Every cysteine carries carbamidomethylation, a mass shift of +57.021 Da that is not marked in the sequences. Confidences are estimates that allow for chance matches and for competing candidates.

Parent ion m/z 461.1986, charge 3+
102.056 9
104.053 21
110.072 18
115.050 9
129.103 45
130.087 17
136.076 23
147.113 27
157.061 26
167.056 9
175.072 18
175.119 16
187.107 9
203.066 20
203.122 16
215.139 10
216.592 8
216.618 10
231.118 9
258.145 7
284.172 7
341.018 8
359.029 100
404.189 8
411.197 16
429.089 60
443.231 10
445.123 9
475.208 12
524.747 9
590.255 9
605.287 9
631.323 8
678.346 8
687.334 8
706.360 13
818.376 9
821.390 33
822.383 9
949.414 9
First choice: SDMVMMHEHHK 0.99
PTMs: none; Intensity explained: 34%; Bonds covered: 7 of 10; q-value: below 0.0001; Order not fixed by the main ion series: S1-D2, H7-H9
Marked peaks: {"E immonium": 102.056, "M immonium": 104.053, "H immonium": 110.072, "y1-H2O": 129.103, "y1-NH3": 130.087, "y1": 147.113, "a2": 175.072, "b2": 203.066, "y2": 284.172, "y7(2+)": 475.208, "y8(2+)": 524.747, "y5": 687.334, "y6": 818.376, "y7": 949.414}

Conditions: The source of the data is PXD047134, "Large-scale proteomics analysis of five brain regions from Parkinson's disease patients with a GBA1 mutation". The material is from Homo sapiens. Recorded for this sample: material: brain tissue; clinical group: idiopathic Parkinson's disease. Protein cleavage by trypsin. Fragmentation: HCD; instrument: Q Exactive HF.